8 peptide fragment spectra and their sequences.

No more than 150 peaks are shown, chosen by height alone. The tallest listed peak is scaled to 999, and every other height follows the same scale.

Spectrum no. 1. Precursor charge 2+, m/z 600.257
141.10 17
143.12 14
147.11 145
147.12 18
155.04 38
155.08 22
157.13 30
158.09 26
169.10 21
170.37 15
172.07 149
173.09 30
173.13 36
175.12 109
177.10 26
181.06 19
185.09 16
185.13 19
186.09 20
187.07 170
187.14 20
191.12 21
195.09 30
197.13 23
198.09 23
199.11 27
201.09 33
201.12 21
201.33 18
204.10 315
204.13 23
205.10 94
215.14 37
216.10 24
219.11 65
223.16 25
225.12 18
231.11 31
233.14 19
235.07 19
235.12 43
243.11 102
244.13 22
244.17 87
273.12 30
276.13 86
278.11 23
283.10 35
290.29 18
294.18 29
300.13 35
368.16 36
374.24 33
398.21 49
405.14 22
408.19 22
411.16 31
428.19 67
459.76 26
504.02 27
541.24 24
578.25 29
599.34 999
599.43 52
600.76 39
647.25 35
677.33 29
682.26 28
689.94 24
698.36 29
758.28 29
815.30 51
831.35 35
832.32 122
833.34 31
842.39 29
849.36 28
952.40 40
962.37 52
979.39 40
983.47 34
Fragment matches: y2 204.10; y4 408.19; b2 172.07; b3 243.11; b4 300.13; b5 428.19; b9 849.36; y2-H2O 186.09; y2-NH3 187.07; b2-NH3 155.04; b4-NH3 283.10; b5-NH3 411.16; b9-H2O 831.35; b9-NH3 832.32; b10-NH3 979.39; internal GQS 273.12; internal GFA 276.13; internal YGF 368.16
Hits:
1. GNAGQSNYGFAN (0.99)
Neutral mass: 1198.499 Da; Specificity: one end was not made by the enzyme

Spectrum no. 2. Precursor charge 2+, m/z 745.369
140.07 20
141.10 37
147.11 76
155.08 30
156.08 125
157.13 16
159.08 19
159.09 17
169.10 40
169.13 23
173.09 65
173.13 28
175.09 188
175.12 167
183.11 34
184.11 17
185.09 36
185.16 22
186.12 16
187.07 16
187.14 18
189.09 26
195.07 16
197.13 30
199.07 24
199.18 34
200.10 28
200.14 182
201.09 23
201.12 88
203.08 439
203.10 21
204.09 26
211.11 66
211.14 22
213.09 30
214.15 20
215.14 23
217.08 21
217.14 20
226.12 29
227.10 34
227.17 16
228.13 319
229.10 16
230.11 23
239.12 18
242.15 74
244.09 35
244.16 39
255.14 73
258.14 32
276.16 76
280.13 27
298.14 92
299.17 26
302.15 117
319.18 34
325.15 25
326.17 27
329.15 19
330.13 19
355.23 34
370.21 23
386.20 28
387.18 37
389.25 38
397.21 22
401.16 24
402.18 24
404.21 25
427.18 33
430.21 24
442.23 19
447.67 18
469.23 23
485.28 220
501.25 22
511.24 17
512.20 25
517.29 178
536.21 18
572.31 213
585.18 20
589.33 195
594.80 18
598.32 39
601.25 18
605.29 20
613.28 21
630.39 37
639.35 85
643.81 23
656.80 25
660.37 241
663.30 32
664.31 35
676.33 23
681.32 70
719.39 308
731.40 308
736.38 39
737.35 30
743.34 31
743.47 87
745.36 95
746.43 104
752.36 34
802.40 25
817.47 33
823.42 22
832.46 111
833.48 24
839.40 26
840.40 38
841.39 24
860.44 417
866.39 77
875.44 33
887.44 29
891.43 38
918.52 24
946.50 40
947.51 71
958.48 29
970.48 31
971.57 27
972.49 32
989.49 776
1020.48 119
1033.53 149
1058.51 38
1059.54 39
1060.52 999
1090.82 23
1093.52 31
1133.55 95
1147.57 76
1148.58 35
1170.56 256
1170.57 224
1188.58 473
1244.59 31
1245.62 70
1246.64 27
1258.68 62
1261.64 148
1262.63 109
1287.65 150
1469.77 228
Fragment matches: y1 175.12; y2 276.16; y3 389.25; y5 589.33; y6 660.37; y7 731.40; y8 860.44; y9 989.49; y10 1060.52; y11 1188.58; y11++ 594.80; y12 1287.65; b2 203.08; b3 302.15; b4 430.21; b5 501.25; y5-NH3 572.31; y11-H2O 1170.57; a2 175.09; prec++ 745.36; internal AE-CO 173.09; internal IT-CO 187.14; internal IT-H2O 197.13; internal QA 200.10; internal VQ-CO 200.14; internal AE 201.09; internal IT 215.14; internal VQ 228.13; internal VQA 299.17; internal AEE 330.13; internal AEEA 401.16; b2 M+1 204.09
Hits:
1. AMVQAEEAAAEITR (0.99)
Neutral mass: 1488.723 Da; Specificity: one end was not made by the enzyme

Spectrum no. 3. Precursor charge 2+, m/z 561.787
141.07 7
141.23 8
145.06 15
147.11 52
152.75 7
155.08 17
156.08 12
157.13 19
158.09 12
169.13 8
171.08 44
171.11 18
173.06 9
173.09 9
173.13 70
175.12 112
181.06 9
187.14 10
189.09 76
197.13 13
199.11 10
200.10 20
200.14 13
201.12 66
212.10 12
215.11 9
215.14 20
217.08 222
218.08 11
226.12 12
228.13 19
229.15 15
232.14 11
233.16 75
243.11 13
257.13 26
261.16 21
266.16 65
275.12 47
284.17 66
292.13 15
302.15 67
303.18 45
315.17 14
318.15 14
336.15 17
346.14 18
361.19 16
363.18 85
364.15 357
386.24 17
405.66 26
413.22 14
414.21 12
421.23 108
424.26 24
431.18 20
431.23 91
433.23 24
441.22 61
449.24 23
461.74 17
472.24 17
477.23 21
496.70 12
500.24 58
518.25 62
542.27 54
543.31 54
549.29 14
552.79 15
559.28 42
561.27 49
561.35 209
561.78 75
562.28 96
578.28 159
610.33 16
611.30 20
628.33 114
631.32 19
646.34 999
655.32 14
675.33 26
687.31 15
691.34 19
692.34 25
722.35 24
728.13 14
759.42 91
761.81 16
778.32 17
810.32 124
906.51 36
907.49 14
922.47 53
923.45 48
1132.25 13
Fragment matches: y1 147.11; y2 284.17; y3 421.23; y4 549.29; y5 646.34; y6 759.42; b2 217.08; b3 364.15; b4 477.23; y2-H2O 266.16; b3-H2O 346.14; a2 189.09; a3 336.15; a4 449.24; internal PQ 226.12; internal FI-CO 233.16; internal FI 261.16; internal HH 275.12; internal PQH 363.18; internal PQHH 500.24; b2 M+1 218.08
Hits:
1. TDFIPQHHK (0.99)
Neutral mass: 1121.559 Da; Specificity: one end was not made by the enzyme

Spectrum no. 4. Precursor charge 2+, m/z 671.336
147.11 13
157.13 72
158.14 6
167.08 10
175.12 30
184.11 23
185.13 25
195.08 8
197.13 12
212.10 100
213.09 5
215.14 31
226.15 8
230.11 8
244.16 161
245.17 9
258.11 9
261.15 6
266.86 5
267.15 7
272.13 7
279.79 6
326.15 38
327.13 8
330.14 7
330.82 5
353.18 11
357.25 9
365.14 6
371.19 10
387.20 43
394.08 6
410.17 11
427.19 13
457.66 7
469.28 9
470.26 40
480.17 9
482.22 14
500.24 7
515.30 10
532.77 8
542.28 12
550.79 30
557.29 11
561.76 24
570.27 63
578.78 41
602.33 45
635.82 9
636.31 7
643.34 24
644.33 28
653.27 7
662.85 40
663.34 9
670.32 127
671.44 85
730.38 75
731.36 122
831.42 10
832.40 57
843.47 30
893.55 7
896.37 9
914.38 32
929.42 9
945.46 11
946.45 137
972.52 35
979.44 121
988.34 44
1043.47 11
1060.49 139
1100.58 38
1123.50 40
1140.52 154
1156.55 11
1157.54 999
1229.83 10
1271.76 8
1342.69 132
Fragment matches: y1 147.11; y2 244.16; y4 470.26; y5 557.29; y6 644.33; y7 731.36; y8 832.40; y9 946.45; y10 1060.49; y11 1157.54; y12++ 635.82; b2 185.13; y2-H2O 226.15; y9-NH3 929.42; y10-NH3 1043.47; y11-NH3 1140.52; y11-H2O++ 570.27; a2 157.13; internal PN-CO 184.11; internal PN 212.10; internal PNN 326.15; internal NNT 330.14; internal PNNT 427.19; a2 M+1 158.14; y2 M+1 245.17
Hits:
1. ALPNNTSSSPQ[+0.9840]PK (0.98)
Neutral mass: 1340.657 Da

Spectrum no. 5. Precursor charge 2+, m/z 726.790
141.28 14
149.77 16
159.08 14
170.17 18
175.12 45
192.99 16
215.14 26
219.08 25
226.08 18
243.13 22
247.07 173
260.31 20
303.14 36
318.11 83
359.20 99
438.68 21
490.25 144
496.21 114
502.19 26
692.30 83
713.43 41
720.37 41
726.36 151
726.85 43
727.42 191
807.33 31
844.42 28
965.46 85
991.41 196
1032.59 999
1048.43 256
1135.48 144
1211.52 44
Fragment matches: y1 175.12; y3 359.20; y4 490.25; y6 692.30; y7 807.33; y9 991.41; y9++ 496.21; y10 1048.43; y11 1135.48; b2 247.07; b3 318.11; y8-H2O++ 438.68; a2 219.08; internal AS 159.08
Hits:
1. MDASGPSDSDMPSR (0.99)
Neutral mass: 1451.565 Da; Specificity: one end was not made by the enzyme

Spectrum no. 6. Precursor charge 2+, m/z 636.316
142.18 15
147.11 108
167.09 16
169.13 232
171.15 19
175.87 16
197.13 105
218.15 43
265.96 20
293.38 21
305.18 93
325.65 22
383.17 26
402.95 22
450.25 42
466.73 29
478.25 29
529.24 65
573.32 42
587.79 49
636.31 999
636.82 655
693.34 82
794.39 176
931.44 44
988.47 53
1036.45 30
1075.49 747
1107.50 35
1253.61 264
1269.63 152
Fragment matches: y1 147.11; y2 218.15; y3 305.18; y7 693.34; y8 794.39; y9 931.44; y10 988.47; y11 1075.49; y12++ 587.79; b2 197.13; b5 478.25; y11-H2O++ 529.24; b11-H2O 1036.45; b12-H2O 1107.50; a2 169.13; a5 450.25; prec++ 636.31; internal SGHT 383.17
Hits:
1. PVSGHTDTTASAK (0.99)
Neutral mass: 1270.617 Da

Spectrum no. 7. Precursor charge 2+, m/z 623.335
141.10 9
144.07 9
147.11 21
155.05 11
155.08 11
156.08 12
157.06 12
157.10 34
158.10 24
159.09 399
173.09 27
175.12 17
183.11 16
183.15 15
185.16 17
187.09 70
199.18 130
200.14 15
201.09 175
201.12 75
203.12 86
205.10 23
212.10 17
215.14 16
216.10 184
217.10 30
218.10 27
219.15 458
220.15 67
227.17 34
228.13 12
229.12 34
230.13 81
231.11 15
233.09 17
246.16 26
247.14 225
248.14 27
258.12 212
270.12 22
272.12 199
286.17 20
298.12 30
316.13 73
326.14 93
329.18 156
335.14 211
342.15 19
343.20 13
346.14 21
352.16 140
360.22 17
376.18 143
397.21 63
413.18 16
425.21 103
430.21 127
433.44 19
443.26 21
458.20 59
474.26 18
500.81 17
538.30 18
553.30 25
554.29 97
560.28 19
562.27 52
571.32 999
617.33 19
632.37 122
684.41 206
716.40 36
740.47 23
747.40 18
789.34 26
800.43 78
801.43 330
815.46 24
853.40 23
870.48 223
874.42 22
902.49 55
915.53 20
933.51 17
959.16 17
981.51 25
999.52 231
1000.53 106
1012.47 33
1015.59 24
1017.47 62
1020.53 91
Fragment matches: y1 147.11; y3 360.22; y4 474.26; y5 571.32; y5++ 286.17; y6 684.41; y7 870.48; y8 999.52; b2 247.14; b3 376.18; b4 562.27; y3-NH3 343.20; y5-NH3 554.29; y8-H2O 981.51; a2 219.15; internal VE-CO 201.12; internal PN 212.10; internal VE 229.12; internal EW-H2O 298.12; internal EW 316.13; internal PNN 326.14; internal PNNV 425.21; imm(W) 159.09; a2 M+1 220.15; b2 M+1 248.14
Hits:
1. FVEWIPNNVK (0.99)
Neutral mass: 1244.655 Da; Specificity: one end was not made by the enzyme

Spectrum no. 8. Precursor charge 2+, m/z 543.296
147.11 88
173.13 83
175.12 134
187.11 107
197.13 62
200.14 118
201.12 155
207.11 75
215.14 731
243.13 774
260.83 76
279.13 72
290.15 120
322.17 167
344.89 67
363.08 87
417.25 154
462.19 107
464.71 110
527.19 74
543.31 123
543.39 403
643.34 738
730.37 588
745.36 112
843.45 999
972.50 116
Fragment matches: y1 147.11; y4 417.25; y6 643.34; y6++ 322.17; y7 730.37; y8 843.45; y9 972.50; b2 243.13; y2-H2O 200.14; y2-NH3 201.12; a2 215.14
Hits:
1. IELSPEAQAK (0.99)
Neutral mass: 1084.577 Da; Specificity: one end was not made by the enzyme

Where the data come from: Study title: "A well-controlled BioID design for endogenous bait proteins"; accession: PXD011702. Taxon: Homo sapiens. HCT116 cells, doxorubicin 1 µM and biotin 50 µM for 24 h, RIPA lysis, streptavidin bead enrichment of biotinylated proteins, on-bead trypsin digestion, label-free LC-MS/MS on Q Exactive (HCD). Enzyme used for proteolysis: trypsin. These spectra were measured on Q Exactive. The peak lists were processed by MaxQuant, which moves fragments of known charge to their 1+ m/z.